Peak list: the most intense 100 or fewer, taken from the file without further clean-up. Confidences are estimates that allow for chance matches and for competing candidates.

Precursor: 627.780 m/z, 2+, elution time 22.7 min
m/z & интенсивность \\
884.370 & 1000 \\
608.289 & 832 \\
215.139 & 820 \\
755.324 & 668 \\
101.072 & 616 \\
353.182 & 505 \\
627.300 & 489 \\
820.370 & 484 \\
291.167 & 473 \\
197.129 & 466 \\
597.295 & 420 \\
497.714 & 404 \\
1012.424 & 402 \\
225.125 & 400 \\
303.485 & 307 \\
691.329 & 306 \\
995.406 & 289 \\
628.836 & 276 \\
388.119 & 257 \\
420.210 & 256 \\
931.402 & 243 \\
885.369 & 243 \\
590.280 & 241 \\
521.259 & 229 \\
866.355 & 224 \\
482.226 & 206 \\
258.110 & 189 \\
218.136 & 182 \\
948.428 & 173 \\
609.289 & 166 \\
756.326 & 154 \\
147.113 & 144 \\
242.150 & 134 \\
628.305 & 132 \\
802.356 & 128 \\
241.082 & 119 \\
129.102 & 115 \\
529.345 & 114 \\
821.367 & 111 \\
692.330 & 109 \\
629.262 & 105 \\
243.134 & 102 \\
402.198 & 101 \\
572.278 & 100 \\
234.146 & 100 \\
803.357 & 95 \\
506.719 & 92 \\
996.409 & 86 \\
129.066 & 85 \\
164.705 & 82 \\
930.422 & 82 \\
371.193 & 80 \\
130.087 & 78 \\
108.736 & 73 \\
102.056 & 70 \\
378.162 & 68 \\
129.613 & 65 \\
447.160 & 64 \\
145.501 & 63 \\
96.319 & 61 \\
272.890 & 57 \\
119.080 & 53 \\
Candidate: QELEM[+15.9949]EYTVP
Match probability: 95%
Formula: C54H83N11O21S
Protein: LD18233p (Pbp95, Q9VHX0)
Organism: Drosophila melanogaster
Peak labels: y2 (215.14); y5 (608.29); y6 (755.32); y7 (884.37); b2 (258.11); b3 (371.19); y2-H2O (197.13); y5-H2O (590.28); y6-CH4SO (691.33); y7-CH4SO (820.37); y7-H2O (866.36); b2-NH3 (241.08); b3-H2O (353.18); b4-H2O (482.23); a1 (101.07); int EL-H2O (225.13); int EL (243.13); imm E (102.06); y5+i (609.29); y6-CH4SO+i (692.33); y6+i (756.33); y7-CH4SO+i (821.37); y7+i (885.37)

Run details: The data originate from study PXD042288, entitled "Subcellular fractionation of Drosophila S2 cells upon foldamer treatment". Origin (species): Drosophila melanogaster. Sample conditions: material: cultured cells; medium: Schneider's Drosophila medium; time: 48 h. Proteolytic enzyme: trypsin. Acquisition: HCD on Q Exactive HF.